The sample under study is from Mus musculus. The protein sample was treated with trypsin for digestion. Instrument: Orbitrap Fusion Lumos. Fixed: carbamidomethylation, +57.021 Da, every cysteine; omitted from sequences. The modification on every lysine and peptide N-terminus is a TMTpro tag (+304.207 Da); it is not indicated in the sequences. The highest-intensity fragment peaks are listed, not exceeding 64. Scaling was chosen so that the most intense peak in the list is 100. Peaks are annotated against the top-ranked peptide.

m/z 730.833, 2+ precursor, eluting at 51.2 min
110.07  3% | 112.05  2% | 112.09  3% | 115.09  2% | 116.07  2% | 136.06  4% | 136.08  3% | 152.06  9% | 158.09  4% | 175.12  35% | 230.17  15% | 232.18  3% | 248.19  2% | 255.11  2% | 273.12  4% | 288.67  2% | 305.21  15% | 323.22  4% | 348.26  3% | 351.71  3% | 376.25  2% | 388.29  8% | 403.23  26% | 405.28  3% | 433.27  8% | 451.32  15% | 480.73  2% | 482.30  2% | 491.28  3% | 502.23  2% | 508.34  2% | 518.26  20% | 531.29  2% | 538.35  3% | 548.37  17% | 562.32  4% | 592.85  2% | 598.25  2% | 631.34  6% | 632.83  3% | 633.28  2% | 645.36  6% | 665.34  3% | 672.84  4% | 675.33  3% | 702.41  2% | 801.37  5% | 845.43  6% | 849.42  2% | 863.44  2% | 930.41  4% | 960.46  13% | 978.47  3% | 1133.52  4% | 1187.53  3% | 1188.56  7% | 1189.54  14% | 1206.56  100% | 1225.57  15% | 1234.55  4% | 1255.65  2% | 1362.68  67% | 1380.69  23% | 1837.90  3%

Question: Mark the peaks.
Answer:
112.09 → imm. R-NH3
158.09 → y1-NH3
175.12 → y1
273.12 → y2-NH3
305.21 → intact tag
403.23 → y3
405.28 → a1
433.27 → b1
518.26 → y4
562.32 → b2
631.34 → b3-H3PO4
633.28 → y5
801.37 → y7-H3PO4
845.43 → b5-H3PO4
930.41 → y8-H3PO4
960.46 → b6-H3PO4

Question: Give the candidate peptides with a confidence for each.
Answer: QES[Phospho]VDDLDR, 99%

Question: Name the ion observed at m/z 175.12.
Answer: m/z 175.12: y1, the last residue (R), charge 1+.